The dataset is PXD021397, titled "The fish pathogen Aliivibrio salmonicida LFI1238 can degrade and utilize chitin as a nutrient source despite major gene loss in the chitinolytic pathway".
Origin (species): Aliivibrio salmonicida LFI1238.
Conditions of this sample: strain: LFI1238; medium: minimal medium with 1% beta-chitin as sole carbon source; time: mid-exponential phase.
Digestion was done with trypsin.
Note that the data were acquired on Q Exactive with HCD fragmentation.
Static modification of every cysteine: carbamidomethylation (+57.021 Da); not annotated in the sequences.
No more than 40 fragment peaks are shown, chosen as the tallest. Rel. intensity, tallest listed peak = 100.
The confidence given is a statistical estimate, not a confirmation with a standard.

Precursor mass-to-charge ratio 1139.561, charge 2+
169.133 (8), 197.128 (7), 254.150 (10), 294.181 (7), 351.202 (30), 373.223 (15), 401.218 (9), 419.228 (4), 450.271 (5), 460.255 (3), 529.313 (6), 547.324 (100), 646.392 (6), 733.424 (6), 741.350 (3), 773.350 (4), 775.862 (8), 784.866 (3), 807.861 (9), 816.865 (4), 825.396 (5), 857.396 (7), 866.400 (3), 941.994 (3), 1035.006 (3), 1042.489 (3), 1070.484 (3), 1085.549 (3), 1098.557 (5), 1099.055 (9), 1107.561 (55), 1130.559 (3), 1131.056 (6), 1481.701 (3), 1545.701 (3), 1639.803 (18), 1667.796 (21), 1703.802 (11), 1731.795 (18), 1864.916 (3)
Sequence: TTESQTHREM(ox)ASGLSVPVGFK
Chance of being right: 90%
Elemental formula: C96H156N28O34S; Calculated mass: 2277.1059 Da; Intensity explained: 79%; Bond coverage: 7 of 20; Protein: Phospho-2-dehydro-3-deoxyheptonate aldolase (aroF, B6EGC3); Residues: 167-187
Annotation: 169.133 internal VP-CO, 197.128 internal VP, 254.150 internal PVG, 294.181 y2, 351.202 y3, 401.218 internal PVGF, 450.271 y4, 547.324 y5, 646.392 y6, 733.424 y7, 773.350 b14²⁺, 807.861 b15-H2O²⁺, 816.865 b15²⁺, 857.396 b16-H2O²⁺, 866.400 b16²⁺, 1042.489 a9, 1070.484 b9, 1107.561 prec-CH4SO²⁺, 1130.559 prec-H2O²⁺, 1131.056 prec-NH3²⁺, 1481.701 b14-CH4SO, 1545.701 b14, 1667.796 b16-CH4SO, 1703.802 a16, 1731.795 b16